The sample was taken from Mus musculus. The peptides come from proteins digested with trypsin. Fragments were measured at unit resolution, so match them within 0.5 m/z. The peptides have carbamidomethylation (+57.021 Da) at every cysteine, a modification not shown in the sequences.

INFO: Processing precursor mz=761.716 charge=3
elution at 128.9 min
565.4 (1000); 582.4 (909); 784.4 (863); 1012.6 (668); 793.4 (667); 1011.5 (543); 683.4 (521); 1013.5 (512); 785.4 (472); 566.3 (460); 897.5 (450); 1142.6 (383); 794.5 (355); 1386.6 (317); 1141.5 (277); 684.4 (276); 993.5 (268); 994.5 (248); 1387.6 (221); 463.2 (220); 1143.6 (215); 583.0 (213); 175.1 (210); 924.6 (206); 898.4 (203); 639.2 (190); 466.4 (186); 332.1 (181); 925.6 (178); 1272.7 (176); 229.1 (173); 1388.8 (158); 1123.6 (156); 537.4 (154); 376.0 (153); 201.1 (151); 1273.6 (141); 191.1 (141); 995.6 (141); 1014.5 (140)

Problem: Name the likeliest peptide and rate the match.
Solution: RPVIVPMMSMEDLTTPYFR - 0.99

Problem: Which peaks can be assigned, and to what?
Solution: 175.1 is y1; 332.1 is b6²⁺; 466.4 is b4; 537.4 is a5; 565.4 is b5; 566.3 is b5+i; 582.4 is y4; 683.4 is y5; 684.4 is y5+i; 784.4 is y6; 785.4 is y6+i; 793.4 is b7; 794.5 is b7+i; 897.5 is y7; 898.4 is y7+i; 924.6 is b8; 993.5 is b9-H2O; 1011.5 is b9; 1012.6 is y8; 1013.5 is y8+i; 1123.6 is y9-H2O; 1141.5 is y9; 1142.6 is b10; 1143.6 is b10+i; 1272.7 is y10; 1273.6 is y10+i; 1386.6 is b12; 1387.6 is b12+i

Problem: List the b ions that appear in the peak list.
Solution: b4, b5, b6, b7, b8, b9, b10 and b12.

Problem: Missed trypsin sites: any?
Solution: None.

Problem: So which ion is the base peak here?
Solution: It is b5 at m/z 565.4: the first 5 residues (RPVIV), charge 1+.